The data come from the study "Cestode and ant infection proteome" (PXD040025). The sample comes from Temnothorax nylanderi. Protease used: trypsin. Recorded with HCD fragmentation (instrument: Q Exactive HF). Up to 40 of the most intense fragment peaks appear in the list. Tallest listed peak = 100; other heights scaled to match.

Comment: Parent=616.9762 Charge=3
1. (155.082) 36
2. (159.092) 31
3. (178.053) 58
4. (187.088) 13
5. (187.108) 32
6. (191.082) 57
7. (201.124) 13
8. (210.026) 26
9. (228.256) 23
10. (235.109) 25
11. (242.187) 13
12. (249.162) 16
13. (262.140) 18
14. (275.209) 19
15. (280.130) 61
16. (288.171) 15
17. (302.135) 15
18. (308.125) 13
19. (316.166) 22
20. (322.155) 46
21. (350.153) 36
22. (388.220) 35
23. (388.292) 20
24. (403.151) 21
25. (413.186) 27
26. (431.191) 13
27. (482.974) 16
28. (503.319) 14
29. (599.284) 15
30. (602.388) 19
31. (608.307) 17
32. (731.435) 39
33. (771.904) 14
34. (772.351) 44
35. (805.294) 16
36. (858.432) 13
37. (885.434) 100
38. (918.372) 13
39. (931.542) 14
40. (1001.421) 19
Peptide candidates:
* [Carbamidomethyl]-SYMNHDLTVEVDLKK	0.65
* anything else	0.35
Fragment matches: 275.209 y(2); 280.130 a(2); 308.125 b(2); 388.292 y(3); 403.151 b(6) 2+; 503.319 y(4); 602.388 y(5); 731.435 y(6); 805.294 b(6); 918.372 b(7); 931.542 y(8); 1001.421 b(8)-H2O